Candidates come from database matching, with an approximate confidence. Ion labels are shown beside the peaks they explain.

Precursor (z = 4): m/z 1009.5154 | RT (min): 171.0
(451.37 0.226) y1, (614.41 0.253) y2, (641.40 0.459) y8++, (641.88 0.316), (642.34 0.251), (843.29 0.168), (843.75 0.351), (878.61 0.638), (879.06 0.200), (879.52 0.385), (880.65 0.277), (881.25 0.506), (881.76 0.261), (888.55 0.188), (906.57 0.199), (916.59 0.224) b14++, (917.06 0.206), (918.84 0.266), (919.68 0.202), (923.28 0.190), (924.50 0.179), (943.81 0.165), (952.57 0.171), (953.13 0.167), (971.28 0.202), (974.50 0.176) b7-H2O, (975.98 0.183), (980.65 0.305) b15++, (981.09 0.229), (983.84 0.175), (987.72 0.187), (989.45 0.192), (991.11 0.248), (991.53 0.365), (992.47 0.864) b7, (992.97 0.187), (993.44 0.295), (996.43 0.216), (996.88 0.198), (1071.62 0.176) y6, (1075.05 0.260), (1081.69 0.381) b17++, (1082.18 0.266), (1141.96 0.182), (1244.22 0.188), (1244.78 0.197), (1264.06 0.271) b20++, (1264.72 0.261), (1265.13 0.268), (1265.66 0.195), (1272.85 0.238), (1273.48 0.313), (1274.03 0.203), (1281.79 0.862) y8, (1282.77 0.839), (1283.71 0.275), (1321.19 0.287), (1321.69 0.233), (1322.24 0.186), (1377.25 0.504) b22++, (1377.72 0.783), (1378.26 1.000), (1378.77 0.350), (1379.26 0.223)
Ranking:
* (itraq8)-GFDPSSPVLHELTFQAMSYDLLPIENDVYK(itraq8) selected as M+1 - low, 40%
* (itraq8)-GFDPSSPVLHELTFQ(deam)AMSYDLLPIENDVYK(itraq8) - very low, 25%
* (itraq8)-GFDPSSPVLHELTFQAMSYDLLPIEN(deam)DVYK(itraq8) - very low, 5%
* none of these - very low, 30%
Observed mass: 4034.032 Da (M+1 peak)

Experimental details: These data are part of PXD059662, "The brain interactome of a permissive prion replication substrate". Organism: Mus musculus. Sample conditions: material: brain; treatment: in vivo formaldehyde crosslinking (transcardiac perfusion); extract: anti-PrP immunoprecipitation eluate (HuM-D18 Fab), tryptic peptides. Proteolysis: trypsin. Fragment spectra were generated by CID and measured on Orbitrap Fusion. Fragment tolerance: 0.5 m/z.